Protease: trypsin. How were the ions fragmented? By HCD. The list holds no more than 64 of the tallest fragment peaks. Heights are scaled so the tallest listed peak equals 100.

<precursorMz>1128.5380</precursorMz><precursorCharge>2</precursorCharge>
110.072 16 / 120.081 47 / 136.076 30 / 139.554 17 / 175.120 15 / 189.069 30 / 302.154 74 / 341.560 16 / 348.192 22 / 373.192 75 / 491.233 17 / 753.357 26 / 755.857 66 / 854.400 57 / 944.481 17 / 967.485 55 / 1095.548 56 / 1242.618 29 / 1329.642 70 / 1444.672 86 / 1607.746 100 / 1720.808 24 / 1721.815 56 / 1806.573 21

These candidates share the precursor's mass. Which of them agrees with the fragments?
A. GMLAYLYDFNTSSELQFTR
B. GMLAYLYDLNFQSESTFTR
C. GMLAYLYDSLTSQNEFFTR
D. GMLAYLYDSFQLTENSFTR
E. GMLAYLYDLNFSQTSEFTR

D; GMLAYLYDSFQLTENSFTR.

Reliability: near certain
What each peak is: 1607.746 is y13 | 1444.672 is y12 | 373.192 is b4 | 302.154 is b3 | 1329.642 is y11 | 854.400 is y7 | 1095.548 is y9 | 967.485 is y8 | 120.081 is immonium F | 189.069 is b2 | 136.076 is immonium Y | 1242.618 is y10 | 753.357 is y6 | 1720.808 is y14 | 348.192 is LAY internal | 175.120 is y1